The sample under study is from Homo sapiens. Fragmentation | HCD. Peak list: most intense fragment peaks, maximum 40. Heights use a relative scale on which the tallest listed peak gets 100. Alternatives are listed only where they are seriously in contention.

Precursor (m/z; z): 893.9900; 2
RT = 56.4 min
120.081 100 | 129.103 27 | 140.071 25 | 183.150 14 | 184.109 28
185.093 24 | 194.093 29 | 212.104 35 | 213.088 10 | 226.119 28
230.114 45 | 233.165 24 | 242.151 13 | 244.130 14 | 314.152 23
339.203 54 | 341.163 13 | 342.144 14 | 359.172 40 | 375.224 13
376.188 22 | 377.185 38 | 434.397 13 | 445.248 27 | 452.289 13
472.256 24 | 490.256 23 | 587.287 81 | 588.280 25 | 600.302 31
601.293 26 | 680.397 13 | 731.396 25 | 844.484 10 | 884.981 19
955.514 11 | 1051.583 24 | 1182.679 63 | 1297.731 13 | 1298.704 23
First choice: QTFIDPLQLLQDKDL (confident, 99%)
PTMs: none | Chemical formula: C81H131N19O26 | Precursor mass error: +7.9 ppm | Intensity explained: 68% | Backbone bonds with an ion: 7 of 14
Identified fragments:
375.224 → y3
490.256 → y4
731.396 → y6
844.484 → y7
1182.679 → y10
230.114 → b2
377.185 → b3
1297.731 → b11
600.302 → y5-H2O
601.293 → y5-NH3
955.514 → y8-NH3
212.104 → b2-H2O
213.088 → b2-NH3
359.172 → b3-H2O
472.256 → b4-H2O
587.287 → b5-H2O
588.280 → b5-NH3
884.981 → p-H2O++
242.151 → internal-LQ
244.130 → internal-DK
339.203 → internal-PLQ
376.188 → internal-FID
452.289 → internal-PLQL
120.081 → F immonium